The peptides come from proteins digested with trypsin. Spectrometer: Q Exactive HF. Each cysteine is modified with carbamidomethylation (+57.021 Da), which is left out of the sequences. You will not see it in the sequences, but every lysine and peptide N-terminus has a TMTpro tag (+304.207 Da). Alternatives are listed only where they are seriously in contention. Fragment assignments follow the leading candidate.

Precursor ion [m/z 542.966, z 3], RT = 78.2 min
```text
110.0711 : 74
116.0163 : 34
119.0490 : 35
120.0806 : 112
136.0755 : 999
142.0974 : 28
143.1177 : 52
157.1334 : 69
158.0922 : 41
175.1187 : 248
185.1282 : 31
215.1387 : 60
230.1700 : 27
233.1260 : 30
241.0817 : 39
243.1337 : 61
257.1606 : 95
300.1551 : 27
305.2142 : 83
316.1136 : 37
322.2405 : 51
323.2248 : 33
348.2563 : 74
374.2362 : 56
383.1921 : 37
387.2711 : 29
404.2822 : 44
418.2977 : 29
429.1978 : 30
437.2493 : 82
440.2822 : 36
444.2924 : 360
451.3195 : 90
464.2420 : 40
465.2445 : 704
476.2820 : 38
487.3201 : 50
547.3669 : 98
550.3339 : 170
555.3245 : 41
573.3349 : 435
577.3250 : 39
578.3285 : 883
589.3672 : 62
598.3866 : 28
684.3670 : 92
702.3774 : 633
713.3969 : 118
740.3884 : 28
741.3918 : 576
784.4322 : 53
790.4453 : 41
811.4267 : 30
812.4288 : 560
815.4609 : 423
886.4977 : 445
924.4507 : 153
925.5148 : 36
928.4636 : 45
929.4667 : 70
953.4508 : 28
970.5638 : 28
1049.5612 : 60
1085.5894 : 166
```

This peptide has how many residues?
The peptide has 11 residues.

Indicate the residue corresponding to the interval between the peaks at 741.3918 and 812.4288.
Gap: 71.0370 | Match: alanine (A) | Residue mass: 71.0371

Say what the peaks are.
{"136.0755": "Y immonium", "578.3285": "b2", "465.2445": "b1", "702.3774": "y6", "741.3918": "b3", "812.4288": "b4", "886.4977": "y8", "573.3349": "y5", "815.4609": "y7", "444.2924": "y4", "175.1187": "y1", "550.3339": "a2", "713.3969": "a3", "257.1606": "y2-NH3", "684.3670": "y6-H2O", "305.2142": "tag ion", "437.2493": "a1", "157.1334": "internal-AL-CO", "243.1337": "internal-LE", "215.1387": "internal-LE-CO", "1049.5612": "y9", "784.4322": "a4", "158.0922": "y1-NH3", "555.3245": "y5-H2O", "316.1136": "internal-EEG", "925.5148": "b5", "185.1282": "internal-AL", "429.1978": "internal-LEEG", "387.2711": "y3", "300.1551": "internal-EGI"}

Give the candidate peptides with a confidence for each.
CLYALEEGIVR
Reliability: 99%

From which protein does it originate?
Large ribosomal subunit protein bL27m (Mrpl27, A6HI62), residues 88 to 98.

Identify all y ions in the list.
y1, y3, y4, y5, y6, y7, y8 and y9.